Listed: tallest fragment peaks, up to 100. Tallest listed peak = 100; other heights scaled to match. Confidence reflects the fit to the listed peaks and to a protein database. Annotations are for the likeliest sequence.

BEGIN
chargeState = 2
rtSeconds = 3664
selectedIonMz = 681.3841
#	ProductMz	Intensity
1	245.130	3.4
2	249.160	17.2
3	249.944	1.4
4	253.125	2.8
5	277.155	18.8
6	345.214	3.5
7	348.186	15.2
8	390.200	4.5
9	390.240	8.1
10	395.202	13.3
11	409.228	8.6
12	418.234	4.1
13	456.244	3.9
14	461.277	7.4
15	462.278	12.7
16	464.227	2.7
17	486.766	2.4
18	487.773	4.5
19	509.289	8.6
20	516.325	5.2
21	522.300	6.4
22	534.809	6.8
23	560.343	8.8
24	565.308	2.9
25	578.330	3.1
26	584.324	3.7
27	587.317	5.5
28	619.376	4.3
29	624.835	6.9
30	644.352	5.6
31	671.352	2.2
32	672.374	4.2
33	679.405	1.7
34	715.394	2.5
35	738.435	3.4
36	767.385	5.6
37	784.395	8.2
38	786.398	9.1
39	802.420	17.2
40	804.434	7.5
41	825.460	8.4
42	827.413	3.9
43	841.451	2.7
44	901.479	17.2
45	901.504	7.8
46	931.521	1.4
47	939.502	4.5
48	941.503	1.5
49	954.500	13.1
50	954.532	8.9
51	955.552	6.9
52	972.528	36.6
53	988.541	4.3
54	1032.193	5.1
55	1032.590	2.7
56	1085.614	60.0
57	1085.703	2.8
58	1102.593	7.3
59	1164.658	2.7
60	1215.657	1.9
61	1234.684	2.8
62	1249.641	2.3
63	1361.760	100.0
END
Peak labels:
578.330  y5
715.394  y6
802.420  y7
901.479  y8
972.528  y9
486.766  y9++
1085.614  y10
624.835  y11++
277.155  b2
390.240  b3
461.277  b4
560.343  b5
841.451  b8
954.532  b9
1215.657  b11
784.395  y7-H2O
954.500  y9-H2O
249.160  a2
672.374  p-H2O++
1361.760  p
395.202  int. AVSH
Best match: LYLAVSHGIFNK
Assignment confidence: high
Mods: none | Elemental formula: C65H100N16O16 | Monoisotopic mass: 1360.7503 Da | Error: +2.4 ppm | Bond coverage: 10 of 11 | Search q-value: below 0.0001 | Observed mass: 1360.754 Da

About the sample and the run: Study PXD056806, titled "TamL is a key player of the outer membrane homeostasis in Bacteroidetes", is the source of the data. The sample originates from Flavobacterium johnsoniae. Recorded for this sample: medium: CYE medium. The proteins underwent trypsin digestion. MS used: timsTOF Pro.